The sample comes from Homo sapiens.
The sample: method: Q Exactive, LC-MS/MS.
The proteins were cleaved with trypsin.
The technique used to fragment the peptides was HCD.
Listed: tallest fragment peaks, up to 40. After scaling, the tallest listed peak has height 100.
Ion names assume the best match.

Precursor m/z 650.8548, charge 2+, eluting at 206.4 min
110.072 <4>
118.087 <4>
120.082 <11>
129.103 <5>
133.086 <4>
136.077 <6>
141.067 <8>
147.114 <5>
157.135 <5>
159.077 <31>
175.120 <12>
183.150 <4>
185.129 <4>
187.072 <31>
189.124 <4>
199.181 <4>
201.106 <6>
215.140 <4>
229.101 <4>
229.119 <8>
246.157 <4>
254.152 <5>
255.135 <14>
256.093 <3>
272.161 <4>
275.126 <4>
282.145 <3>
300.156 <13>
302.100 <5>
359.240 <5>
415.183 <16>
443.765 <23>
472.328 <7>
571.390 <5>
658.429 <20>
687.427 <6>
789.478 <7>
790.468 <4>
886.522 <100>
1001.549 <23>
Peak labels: 175.120: y1 +R, 246.157: y2 +A, 359.240: y3 +L, 472.328: y4 +L, 571.390: y5 +V, 658.429: y6 +S, 789.478: y7 +M, 886.522: y8 +P, 443.765: y8(2+), 1001.549: y9 +D, 187.072: b2 +N[+0.9840]A, 300.156: b3 +L, 415.183: b4 +D, 282.145: b3-H2O, 159.077: a2, 272.161: a3, 157.135: internal-AL-CO, 185.129: internal-AL, 201.106: internal-PM-CO, 229.101: internal-PM, 229.119: internal-LD
Possible identities:
1) N[+0.9840]ALDPMSVLLAR (99%)
Modifications: deamidation on N1 | Elemental formula: C56H97N15O18S | Monoisotopic mass: 1299.6857 Da | Error: +7.2 ppm | Share of listed intensity explained: 76% | Protein's organism: Homo sapiens | Order not fixed by the main ion series: N1-A2